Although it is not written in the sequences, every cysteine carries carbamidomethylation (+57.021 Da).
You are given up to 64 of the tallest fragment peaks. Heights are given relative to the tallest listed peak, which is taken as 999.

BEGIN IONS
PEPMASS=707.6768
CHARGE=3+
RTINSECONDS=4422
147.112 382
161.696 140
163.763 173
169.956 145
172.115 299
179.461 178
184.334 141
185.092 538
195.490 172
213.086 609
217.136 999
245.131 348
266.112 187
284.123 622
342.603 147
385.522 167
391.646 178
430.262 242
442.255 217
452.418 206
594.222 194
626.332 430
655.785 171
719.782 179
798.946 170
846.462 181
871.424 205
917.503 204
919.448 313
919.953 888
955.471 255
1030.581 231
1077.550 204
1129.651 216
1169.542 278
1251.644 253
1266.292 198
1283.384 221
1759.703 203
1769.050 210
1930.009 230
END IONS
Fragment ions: y1 147.11, a2 185.09, b2 213.09, b3-H2O 266.11, b3 284.12, y4 430.26, y11 2+ 626.33, y16 2+ 919.45
Assignment: DPAPTSWDWRDHGAVSPVK
Conf.: 0.90
Monoisotopic mass: 2120.0076 Da
Error: +0.5 ppm
Share of listed intensity explained: 29%
Bonds covered: 5 of 18
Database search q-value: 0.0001
Neutral mass: 2120.009 Da
Likely also present: SAQVLASQLGNSLK/2 at m/z 708.40, with y8 846.46, y9 917.50, y10 1030.58, y11 1129.65

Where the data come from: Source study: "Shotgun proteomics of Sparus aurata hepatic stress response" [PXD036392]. Species of origin: Sparus aurata. Recorded for this sample: material: liver; trial: net handling; time: 45 days. Proteins were digested with trypsin. The peptides were measured on Q Exactive.